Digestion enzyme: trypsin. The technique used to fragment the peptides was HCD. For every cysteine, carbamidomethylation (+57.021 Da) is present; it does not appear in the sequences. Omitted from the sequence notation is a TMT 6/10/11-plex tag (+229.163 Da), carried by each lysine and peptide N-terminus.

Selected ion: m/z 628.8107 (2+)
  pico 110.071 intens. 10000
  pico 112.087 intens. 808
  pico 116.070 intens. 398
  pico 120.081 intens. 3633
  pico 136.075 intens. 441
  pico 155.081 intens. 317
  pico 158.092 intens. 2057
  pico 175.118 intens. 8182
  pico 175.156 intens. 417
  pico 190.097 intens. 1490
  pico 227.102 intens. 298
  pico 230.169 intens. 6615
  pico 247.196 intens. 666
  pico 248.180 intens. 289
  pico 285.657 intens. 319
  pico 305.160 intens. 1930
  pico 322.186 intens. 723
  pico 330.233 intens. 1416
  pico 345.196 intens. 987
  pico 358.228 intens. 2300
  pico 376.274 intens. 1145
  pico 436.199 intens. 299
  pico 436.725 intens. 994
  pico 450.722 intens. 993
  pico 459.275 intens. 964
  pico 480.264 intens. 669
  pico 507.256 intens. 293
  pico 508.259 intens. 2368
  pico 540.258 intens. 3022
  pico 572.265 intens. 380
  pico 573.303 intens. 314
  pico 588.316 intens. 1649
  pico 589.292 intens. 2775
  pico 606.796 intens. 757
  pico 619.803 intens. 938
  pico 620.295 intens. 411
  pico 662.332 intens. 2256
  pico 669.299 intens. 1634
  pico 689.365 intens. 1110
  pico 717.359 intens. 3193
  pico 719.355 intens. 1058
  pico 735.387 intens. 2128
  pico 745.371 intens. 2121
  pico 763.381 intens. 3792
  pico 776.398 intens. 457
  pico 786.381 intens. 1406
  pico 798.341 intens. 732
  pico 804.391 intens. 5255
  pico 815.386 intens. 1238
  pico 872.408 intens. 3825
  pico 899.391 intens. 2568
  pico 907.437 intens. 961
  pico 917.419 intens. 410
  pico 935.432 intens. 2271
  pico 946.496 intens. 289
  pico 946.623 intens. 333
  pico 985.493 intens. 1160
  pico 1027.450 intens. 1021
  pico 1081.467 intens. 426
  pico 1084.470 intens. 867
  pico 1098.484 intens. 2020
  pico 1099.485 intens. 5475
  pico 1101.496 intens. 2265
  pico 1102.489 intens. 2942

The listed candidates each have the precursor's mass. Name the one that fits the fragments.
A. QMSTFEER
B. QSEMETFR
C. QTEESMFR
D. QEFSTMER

QTEESMFR, option C. Matched ions (b and y): 3 for A, 5 for B, 12 for C and 3 for D.

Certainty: confident
Fragment ions:
112.087,immonium R-NH3
120.081,immonium F
158.092,y1-NH3
175.118,y1
230.169,whole tag
305.160,y2-NH3
322.186,y2
330.233,a1
358.228,b1
436.199,y3-NH3
459.275,b2
540.258,y4
588.316,b3
619.803,parent-H2O(2+)
620.295,parent-NH3(2+)
669.299,y5
689.365,a4
717.359,b4
776.398,a5
786.381,b5-H2O
798.341,y6
804.391,b5
899.391,y7
907.437,a6
917.419,b6-H2O
935.432,b6